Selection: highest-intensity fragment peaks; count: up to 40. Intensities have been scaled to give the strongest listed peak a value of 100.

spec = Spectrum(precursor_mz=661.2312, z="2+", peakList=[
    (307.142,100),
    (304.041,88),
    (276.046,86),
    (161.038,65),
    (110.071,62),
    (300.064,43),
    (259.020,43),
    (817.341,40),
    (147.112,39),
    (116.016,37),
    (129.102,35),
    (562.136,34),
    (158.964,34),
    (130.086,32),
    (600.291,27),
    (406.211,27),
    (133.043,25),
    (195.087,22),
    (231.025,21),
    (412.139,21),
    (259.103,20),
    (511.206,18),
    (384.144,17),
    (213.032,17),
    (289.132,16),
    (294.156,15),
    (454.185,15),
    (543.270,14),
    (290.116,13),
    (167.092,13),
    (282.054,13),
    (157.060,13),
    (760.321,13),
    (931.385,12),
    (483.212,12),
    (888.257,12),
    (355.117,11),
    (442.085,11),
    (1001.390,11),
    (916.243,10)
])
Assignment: C(+57.02)C(+57.02)SN(-17.03)GC(+57.02)GHVC(+57.02)K
Est. probability: 40%
Runners-up: something unlisted, 60%
Explained peaks:
ion	m/z
y_2	307.14
Imm-H	110.07
y_7	817.34
y_1	147.11
y_1-H2O	129.10
b_5	562.14
y_1-NH3	130.09
y_5	600.29
y_3	406.21
a_1	133.04
internal-GC(+57.02)GH	412.14
y_2-H2O	289.13
internal-GHV	294.16
internal-C(+57.02)GHV	454.19
y_4	543.27
y_2-NH3	290.12
y_6	760.32
a_8	888.26
internal-C(+57.02)GH	355.12
y_9	1001.39
b_8	916.24

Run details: Biological source: Rattus norvegicus. Conditions of this sample: method: nanoLC-MS/MS, data-dependent acquisition, label-free. Cleavage enzyme: trypsin.